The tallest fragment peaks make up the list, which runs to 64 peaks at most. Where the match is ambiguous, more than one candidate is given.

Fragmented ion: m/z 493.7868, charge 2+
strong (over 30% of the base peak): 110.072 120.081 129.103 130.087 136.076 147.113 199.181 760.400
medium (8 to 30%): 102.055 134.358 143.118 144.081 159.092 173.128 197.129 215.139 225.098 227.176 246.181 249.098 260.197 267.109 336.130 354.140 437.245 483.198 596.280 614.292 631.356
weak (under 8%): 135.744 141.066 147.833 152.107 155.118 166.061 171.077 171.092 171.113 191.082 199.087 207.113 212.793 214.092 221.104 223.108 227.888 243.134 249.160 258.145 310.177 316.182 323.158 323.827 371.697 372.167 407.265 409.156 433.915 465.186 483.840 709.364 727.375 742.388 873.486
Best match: LLEHSFIK [confident, 99%]
Mods: none
Precursor mass error: -0.6 ppm
Explained intensity: 66%
Cleavages seen: 6 of 7
Residues the ladder does not order: H4-S5
What each peak is:
| m/z | ion |
|---|---|
| 102.055 | Imm-E |
| 110.072 | Imm-H |
| 120.081 | Imm-F |
| 129.103 | y1-H2O |
| 130.087 | y1-NH3 |
| 147.113 | y1 |
| 199.181 | a2 |
| 215.139 | int LE-CO |
| 225.098 | int HS |
| 227.176 | b2 |
| 243.134 | int LE |
| 249.098 | int EH-H2O |
| 260.197 | y2 |
| 267.109 | int EH |
| 316.182 | y5(2+) |
| 336.130 | int EHS-H2O |
| 354.140 | int EHS |
| 371.697 | y6-H2O(2+) |
| 372.167 | int HSF |
| 407.265 | y3 |
| 437.245 | y7(2+) |
| 631.356 | y5 |
| 709.364 | b6-H2O |
| 727.375 | b6 |
| 742.388 | y6-H2O |
| 760.400 | y6 |
| 873.486 | y7 |

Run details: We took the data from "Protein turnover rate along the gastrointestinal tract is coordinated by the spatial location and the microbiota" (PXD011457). The material is from Mus musculus. Experimental condition: fraction: SAX fraction pH 3. For digestion, trypsin was used. How were the ions fragmented? By HCD.